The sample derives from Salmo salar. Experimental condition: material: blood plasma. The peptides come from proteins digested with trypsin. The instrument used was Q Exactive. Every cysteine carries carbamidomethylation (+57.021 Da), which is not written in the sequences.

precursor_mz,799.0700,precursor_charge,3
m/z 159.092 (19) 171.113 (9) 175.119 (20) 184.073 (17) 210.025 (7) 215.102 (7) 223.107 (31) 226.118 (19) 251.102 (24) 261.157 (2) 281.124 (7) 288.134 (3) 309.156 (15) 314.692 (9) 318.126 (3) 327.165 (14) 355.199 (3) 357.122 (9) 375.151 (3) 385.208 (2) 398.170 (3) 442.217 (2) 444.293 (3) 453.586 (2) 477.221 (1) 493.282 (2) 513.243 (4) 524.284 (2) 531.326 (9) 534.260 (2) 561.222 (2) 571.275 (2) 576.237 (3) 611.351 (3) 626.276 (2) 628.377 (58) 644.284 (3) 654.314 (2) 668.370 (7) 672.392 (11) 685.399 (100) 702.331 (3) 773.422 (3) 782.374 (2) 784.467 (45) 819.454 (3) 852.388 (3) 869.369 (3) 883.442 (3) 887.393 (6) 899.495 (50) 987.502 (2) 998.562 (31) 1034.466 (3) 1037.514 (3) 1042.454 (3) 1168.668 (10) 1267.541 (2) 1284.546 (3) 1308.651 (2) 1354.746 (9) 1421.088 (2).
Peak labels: 159.092: imm. W, 171.113: internal GI, 175.119: y1+, 215.102: internal VD, 223.107: a2+, 226.118: internal PQ, 251.102: b2+, 288.134: internal TW, 309.156: internal PQT-H2O, 314.692: y6++, 318.126: internal WM, 327.165: internal PQT, 355.199: internal PSGL, 375.151: internal MWG, 385.208: internal GIVD, 398.170: b3+, 444.293: y4+, 513.243: internal PQTW, 531.326: y5+, 611.351: y6-NH3+, 628.377: y6+, 644.284: internal PQTWM, 668.370: y7-NH3+, 685.399: y7+, 784.467: y8+, 899.495: y9+, 998.562: y10+, 1168.668: y12+, 1284.546: b10+, 1354.746: y13+
First choice: SYFPQTWMWGIVDVGPSGLVR (confidence 99%)
Modified residues: none | Formula: C113H163N27O29S | Monoisotopic mass: 2394.1831 Da | Precursor error: +2.1 ppm | From protein: Complement C4 (LOC106612870, A0A1S3T028) | Position in protein: 772-792 | Neutral mass: 2394.188 Da